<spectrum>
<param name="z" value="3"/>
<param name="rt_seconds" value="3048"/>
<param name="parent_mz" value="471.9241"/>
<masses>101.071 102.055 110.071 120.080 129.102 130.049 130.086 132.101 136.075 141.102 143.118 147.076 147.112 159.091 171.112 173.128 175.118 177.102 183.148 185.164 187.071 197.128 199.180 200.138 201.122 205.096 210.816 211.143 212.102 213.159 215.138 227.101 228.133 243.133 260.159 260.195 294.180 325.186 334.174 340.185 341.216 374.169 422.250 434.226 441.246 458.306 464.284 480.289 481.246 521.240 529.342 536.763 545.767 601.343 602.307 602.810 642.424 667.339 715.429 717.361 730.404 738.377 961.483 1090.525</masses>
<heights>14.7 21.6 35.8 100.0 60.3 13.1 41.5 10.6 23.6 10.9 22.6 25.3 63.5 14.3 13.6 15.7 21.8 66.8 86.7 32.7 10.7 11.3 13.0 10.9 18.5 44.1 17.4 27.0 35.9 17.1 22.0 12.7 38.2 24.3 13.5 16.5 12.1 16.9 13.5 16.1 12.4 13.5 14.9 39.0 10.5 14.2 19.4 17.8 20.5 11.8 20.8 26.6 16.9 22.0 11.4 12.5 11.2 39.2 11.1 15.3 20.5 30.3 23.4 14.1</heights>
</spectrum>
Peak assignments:
imm. E 102.055
imm. H 110.071
imm. F 120.080
y1-H2O 129.102
y1-NH3 130.086
y1 147.112
a2 183.148
b2 211.143
y2 260.195
internal-PLE 340.185
y11+++ 434.226
y4 464.284
y8++ 481.246
y9-H2O++ 536.763
y9++ 545.767
y5 601.343
y10++ 602.307
y10++ isotope 602.810
y8 961.483
y9 1090.525
ID: LPLESC[+57.0215]IHGFLK (prob. 99%)
Explained intensity: 44% | Cleavages seen: 8 of 11 | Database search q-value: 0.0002 | Order taken from the database: S5-I7, G9-F10

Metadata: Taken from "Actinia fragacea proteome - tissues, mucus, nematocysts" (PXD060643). The origin of the sample is Actinia fragacea. Sample conditions: extract: SDT buffer protein extract, trypsin digest. Proteins were subjected to digestion with trypsin. The instrument used was Q Exactive HF.